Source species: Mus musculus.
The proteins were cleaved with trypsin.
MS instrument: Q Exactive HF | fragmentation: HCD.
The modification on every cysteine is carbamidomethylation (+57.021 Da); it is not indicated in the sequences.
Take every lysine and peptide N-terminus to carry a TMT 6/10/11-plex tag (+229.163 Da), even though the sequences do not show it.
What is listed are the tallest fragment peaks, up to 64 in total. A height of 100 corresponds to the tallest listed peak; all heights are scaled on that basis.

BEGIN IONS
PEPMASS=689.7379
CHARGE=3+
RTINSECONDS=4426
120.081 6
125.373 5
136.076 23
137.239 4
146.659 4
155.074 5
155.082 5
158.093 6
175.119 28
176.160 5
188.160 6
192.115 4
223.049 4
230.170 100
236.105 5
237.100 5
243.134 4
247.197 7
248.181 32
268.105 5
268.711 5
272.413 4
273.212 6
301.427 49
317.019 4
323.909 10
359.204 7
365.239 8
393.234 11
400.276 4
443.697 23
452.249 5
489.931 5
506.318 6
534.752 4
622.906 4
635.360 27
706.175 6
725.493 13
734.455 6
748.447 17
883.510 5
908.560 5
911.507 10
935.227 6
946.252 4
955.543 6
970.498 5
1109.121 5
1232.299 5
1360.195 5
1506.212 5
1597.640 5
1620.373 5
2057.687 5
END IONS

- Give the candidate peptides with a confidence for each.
  YIEIYVQKVNPSR
Assignment confidence: near certain

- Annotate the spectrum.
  [(175.119, "y1"), (359.204, "y3"), (393.234, "b1"), (506.318, "b2"), (635.360, "b3"), (748.447, "b4"), (911.507, "b5"), (158.093, "y1-NH3"), (365.239, "a1"), (883.510, "a5"), (136.076, "imm. Y"), (230.170, "cleaved tag")]

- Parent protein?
  Clathrin heavy chain 1 (Cltc, Q68FD5), residues 799 to 811 (shared; other genes: 1).

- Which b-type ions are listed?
  b1, b2, b3, b4 and b5.